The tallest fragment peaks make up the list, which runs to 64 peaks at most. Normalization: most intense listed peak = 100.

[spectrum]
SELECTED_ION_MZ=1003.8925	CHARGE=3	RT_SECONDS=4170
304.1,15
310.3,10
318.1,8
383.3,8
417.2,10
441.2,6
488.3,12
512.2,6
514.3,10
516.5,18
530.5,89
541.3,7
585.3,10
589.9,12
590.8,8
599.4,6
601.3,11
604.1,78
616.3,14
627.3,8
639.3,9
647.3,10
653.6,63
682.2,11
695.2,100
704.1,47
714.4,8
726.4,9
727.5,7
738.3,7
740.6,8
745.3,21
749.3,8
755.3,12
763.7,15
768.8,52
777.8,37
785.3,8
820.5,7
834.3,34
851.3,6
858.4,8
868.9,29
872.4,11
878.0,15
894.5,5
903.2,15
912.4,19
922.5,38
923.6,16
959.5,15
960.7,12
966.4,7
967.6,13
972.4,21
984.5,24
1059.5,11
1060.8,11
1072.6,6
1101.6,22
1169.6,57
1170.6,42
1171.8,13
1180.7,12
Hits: {"LIRPEEIAHFVTFLSSPLSSAINGAALR": 0.99}
Modified residues: none | Elemental formula: C137H221N37O39 | Error: +3.6 ppm | Bond coverage: 18 of 27 | Protein match: Uncharacterized oxidoreductase YvaG (yvaG, O32229) | Protein positions: 227-254 | Measured neutral mass: 3008.656 Da
Assignments: 383.3: b3 | 530.5: b9++ | 585.3: y12++ or b15+++ | 601.3: y6 | 604.1: b10++ | 653.6: b11++ | 704.1: b12++ | 714.4: y7 | 738.3: b6 | 777.8: b13++ | 785.3: y8 | 834.3: b14++ | 851.3: b7 | 872.4: y9 | 922.5: b8 | 923.6: b8 iso1 | 959.5: y10 | 966.4: y27+++ | 1059.5: b9 | 1060.8: b19-H2O++ | 1072.6: y11 | 1169.6: y12 | 1170.6: y12 iso1

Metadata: Sample organism: Bacillus subtilis subsp. subtilis NCIB 3610 = ATCC 6051 = DSM 10. Sample details: strain: NCIB 3610; material: pellicle biofilm cells; time: 28 h. The digestion used trypsin. Fragmented using HCD. MS2 resolution: low (0.5 m/z tolerance).